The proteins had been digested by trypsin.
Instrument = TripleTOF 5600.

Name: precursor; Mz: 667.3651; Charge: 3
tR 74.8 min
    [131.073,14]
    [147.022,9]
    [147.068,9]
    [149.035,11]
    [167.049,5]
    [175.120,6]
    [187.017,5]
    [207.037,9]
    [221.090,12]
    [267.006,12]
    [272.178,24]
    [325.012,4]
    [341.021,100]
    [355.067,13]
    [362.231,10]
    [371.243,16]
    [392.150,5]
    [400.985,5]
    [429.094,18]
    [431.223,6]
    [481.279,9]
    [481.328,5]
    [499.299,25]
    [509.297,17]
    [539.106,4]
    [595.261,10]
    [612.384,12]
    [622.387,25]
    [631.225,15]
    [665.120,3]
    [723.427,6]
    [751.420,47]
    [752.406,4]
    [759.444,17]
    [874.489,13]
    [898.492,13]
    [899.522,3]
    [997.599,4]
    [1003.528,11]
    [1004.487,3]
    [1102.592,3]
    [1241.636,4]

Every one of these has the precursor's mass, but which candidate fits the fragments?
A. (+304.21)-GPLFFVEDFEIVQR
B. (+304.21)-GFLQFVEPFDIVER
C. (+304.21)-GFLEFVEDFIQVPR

Final answer: C, (+304.21)-GFLEFVEDFIQVPR.

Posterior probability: 99%
Annotation:
| m/z | ion |
|---|---|
| 751.420 | b4 |
| 499.299 | y4 |
| 622.387 | b3 |
| 759.444 | y6 |
| 509.297 | b2 |
| 371.243 | y3 |
| 898.492 | b5 |
| 874.489 | y7 |
| 612.384 | y5 |
| 1003.528 | y8 |
| 362.231 | b1 |
| 175.120 | y1 |
| 1241.636 | b8 |
| 1102.592 | y9 |